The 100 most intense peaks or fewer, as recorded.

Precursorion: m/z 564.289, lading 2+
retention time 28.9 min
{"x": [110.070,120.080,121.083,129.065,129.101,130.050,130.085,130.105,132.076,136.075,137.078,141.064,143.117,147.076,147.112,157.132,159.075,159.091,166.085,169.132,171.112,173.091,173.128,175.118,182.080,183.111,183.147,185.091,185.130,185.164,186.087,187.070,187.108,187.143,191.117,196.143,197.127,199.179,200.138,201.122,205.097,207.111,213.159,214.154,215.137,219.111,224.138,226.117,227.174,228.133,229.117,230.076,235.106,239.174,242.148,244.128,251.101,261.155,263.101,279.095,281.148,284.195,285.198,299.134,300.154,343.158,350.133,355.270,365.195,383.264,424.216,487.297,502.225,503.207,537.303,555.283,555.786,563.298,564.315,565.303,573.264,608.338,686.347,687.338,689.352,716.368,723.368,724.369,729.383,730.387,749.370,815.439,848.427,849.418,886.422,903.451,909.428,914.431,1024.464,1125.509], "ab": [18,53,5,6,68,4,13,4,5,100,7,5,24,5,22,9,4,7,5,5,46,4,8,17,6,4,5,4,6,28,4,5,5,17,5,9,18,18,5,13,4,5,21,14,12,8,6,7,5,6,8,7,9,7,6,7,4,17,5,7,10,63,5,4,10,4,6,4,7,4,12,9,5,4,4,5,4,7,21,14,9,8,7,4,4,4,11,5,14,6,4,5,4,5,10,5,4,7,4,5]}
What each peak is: 147.112 y1; 261.155 y2; 424.216 y3; 537.303 y4; 608.338 y5; 723.368 y6; 886.422 y7; 242.148 b2; 129.101 y1-H2O; 130.085 y1-NH3; 244.128 y2-NH3; 224.138 b2-H2O; 502.225 b4-H2O; 503.207 b4-NH3; 573.264 b5-H2O; 686.347 b6-H2O; 687.338 b6-NH3; 849.418 b7-H2O; 214.154 a2; 555.283 precursor-H2O(2+); 300.154 int(DAL); 350.133 int(YDA); 136.075 imm. Y; 130.105 y1-H2O M+1; 137.078 imm. Y M+1; 555.786 precursor-H2O(2+) M+1; 724.369 y6 M+1
Interpretation: QLYDALYNK 99%
Modifications: none
Cleavages seen: 7 of 8

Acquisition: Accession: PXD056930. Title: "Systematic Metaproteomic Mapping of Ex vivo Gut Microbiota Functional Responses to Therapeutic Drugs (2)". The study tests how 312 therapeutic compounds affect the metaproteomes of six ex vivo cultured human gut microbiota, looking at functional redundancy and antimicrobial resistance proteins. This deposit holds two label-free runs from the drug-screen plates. Conditions of this sample: organism: human gut metagenome; material: feces (ex vivo cultured gut microbiota). Proteolysis was carried out with trypsin. These are HCD spectra acquired on Orbitrap Exploris 480.